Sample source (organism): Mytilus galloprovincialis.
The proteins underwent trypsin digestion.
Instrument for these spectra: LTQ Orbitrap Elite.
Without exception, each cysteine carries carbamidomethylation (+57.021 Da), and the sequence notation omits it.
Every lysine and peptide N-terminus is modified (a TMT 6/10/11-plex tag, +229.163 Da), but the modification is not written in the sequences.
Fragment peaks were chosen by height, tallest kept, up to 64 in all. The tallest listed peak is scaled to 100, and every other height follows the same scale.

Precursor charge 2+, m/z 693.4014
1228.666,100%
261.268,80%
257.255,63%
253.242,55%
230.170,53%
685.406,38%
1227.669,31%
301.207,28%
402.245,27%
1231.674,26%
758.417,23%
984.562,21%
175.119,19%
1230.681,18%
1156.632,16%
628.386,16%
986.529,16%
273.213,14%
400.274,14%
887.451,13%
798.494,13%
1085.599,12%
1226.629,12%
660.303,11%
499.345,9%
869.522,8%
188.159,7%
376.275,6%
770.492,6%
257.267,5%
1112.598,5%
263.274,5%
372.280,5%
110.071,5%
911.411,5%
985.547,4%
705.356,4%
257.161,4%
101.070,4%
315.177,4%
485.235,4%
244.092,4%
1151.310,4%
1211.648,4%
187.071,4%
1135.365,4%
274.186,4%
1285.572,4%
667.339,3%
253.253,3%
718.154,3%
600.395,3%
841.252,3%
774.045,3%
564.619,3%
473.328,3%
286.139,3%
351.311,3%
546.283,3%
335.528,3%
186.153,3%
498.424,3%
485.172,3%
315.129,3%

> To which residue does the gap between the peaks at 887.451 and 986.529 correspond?
Gap of 99.078 observed, consistent with residue mass 99.068 for valine (V).

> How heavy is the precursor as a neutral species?
1384.788 Da, i.e. (m/z − 1.00728) × 2.

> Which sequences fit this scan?
AVVEGIADQVR (99%)

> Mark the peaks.
230.170	cleaved tag
685.406	b5
301.207	b1
402.245	y3
758.417	y7
984.562	b8
175.119	y1
628.386	b4
986.529	y9
273.213	a1
400.274	b2
887.451	y8
798.494	b6
1085.599	y10
499.345	b3
869.522	b7
770.492	a6
1112.598	b9
372.280	a2
257.161	y2-NH3
101.070	imm. Q
274.186	y2
600.395	a4
286.139	VEG internal
315.129	ADQ internal

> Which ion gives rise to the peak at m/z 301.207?
m/z 301.207 represents b1, namely the first residue (A), charge 1+.

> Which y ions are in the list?
y1, y2, y3, y7, y8, y9 and y10.